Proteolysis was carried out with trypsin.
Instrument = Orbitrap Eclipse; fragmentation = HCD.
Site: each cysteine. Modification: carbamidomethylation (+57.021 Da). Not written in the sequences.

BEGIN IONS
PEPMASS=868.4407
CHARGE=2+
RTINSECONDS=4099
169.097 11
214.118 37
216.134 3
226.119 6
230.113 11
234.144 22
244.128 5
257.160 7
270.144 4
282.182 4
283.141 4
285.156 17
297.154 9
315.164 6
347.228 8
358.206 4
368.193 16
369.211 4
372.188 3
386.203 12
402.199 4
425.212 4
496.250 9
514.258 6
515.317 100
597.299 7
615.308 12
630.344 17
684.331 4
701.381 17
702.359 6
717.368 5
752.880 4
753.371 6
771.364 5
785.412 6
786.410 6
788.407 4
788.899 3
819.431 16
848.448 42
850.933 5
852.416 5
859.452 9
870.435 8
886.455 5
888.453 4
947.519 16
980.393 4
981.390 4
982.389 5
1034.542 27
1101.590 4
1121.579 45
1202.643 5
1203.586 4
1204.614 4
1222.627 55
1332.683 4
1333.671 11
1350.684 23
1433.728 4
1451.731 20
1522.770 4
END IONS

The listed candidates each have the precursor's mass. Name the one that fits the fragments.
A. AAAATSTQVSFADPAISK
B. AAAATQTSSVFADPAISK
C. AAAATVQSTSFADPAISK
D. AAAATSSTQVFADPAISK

Answer: B

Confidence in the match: near certain, 99%
Labelled peaks:
169.097 int. PA
214.118 b3+
216.134 y2-H2O+
226.119 int. AAT-H2O
230.113 int. TQ
234.144 y2+
244.128 int. AAT
257.160 a4+
282.182 int. PAI
285.156 b4+
315.164 int. AAAT
347.228 y3+
358.206 a5+
368.193 b5-H2O+
369.211 int. PAIS
372.188 int. AATQ
386.203 b5+
402.199 int. ATQT
496.250 b6-H2O+
514.258 b6+
515.317 y5+
597.299 b7-H2O+
615.308 b7+
630.344 y6+
684.331 b8-H2O+
701.381 y7+
717.368 y14-H2O++
752.880 y15-H2O++
753.371 y15-NH3++
771.364 b9-H2O+
788.407 y16-H2O++
788.899 y16-NH3++
848.448 y8+
870.435 b10-H2O+
947.519 y9+
1034.542 y10+
1121.579 y11+
1204.614 y12-H2O+
1222.627 y12+
1332.683 y13-H2O+
1350.684 y13+
1433.728 y14-H2O+
1451.731 y14+
1522.770 y15+